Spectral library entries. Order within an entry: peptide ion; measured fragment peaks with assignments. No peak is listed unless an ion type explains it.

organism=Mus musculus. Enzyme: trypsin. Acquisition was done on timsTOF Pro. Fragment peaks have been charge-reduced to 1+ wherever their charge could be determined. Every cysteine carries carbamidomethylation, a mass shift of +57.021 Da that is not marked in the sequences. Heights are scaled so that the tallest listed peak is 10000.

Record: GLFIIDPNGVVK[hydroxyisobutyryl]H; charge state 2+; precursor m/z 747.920
318.180/2021 b3
403.274/565 a4
431.264/3787 b4
469.275/541 y3
489.269/192 internal-FIID
516.352/558 a5
544.351/2169 b5
625.363/323 y5
659.380/1466 b6
836.463/10000 y7
933.486/290 y8-H2O
951.490/8931 y8
1047.544/234 y9-NH3
1064.575/5640 y9
1177.658/2174 y10
1324.728/2747 y11
1494.832/4226 prec
Match probability: 90%

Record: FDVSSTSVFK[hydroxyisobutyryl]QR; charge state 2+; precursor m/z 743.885
263.105/657 b2
303.178/308 y2
362.172/496 b3
431.192/466 b4-H2O
449.205/659 b4
508.244/118 a5
517.309/1143 y3
518.225/385 b5-H2O
536.235/377 b5
609.288/259 a6
619.273/635 b6-H2O
637.282/455 b6
647.351/160 y4-NH3
664.379/4258 y4
706.306/410 b7-H2O
724.317/352 b7
763.447/2102 y5
805.371/529 b8-H2O
823.383/613 b8
850.478/4065 y6
934.509/106 y7-NH3
951.527/2678 y7
970.454/215 b9
1038.561/2878 y8
1107.582/180 y9-H2O
1125.591/4336 y9
1184.583/174 b10
1206.645/331 y10-H2O
1224.660/1159 y10
1486.758/10000 prec
Match probability: 90%

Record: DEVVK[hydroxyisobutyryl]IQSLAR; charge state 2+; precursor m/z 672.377
217.079/278 a2
245.075/828 b2
246.154/264 y2
326.132/243 b3-H2O
344.143/4407 b3
427.287/289 internal-VK[hydroxyisobutyryl]I
443.214/1606 b4
446.271/1444 y4
451.276/1141 y7 2+
556.320/408 y5-H2O
574.327/5078 y5
629.351/481 a5
657.344/3367 b5
670.384/386 y6-NH3
687.413/9204 y6
753.413/566 b6-NH3
770.425/1141 b6
884.522/432 y7-NH3
898.488/338 b7
901.545/10000 y7
982.599/241 y8-H2O
1000.614/6826 y8
1099.679/2035 y9
1343.745/3835 prec
Match probability: 90%